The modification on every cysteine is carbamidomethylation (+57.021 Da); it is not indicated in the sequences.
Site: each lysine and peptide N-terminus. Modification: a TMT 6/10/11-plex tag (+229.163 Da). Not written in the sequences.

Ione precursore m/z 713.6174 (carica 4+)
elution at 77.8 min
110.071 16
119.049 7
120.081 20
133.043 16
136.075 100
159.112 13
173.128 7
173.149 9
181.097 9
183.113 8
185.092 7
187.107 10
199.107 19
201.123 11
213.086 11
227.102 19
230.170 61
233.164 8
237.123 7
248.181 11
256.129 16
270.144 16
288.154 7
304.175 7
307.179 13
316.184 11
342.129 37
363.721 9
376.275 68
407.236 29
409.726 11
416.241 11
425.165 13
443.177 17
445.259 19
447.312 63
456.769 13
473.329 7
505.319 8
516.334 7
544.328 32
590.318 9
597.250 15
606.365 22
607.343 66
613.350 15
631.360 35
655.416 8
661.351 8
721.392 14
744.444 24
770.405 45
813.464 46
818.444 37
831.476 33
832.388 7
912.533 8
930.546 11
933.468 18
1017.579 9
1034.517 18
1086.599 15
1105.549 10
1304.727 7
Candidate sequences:
#1 SQVSLSVSSVTPEDTATYYCAK, 0.99
Mods: only the fixed ones
Theoretical neutral mass: 2850.4363 Da
Intensity explained: 73%
Cleavages seen: 15 of 21
Neutral mass: 2850.440 Da
Fragment ions: 133.043: immonium C(cam), 136.075: immonium Y, 159.112: VS-CO internal, 173.128: SL-CO internal, 181.097: TP-H2O internal, 183.113: SL-H2O internal, 187.107: VS internal, 199.107: TP internal, 201.123: SL internal, 227.102: PE internal, 230.170: tag ion, 270.144: SLS-H2O internal, 288.154: SLS internal, 304.175: y3++, 342.129: PED internal, 376.275: y1, 443.177: TPED internal, 445.259: b2, 447.312: y2, 516.334: a3, 544.328: b3, 590.318: y3-NH3, 607.343: y3, 613.350: b4-H2O, 631.360: b4, 744.444: b5, 770.405: y4, 813.464: b6-H2O, 831.476: b6, 912.533: b7-H2O, 930.546: b7, 933.468: y5, 1017.579: b8, 1034.517: y6, 1086.599: b9-H2O, 1105.549: y7, 1304.727: b11

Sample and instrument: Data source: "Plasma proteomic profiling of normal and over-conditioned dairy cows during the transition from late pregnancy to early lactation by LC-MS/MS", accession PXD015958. The sample comes from Bos taurus. Sample details: strain: Holstein; material: blood plasma. The digesting enzyme was trypsin. Mass spectrometer used: Q Exactive Plus.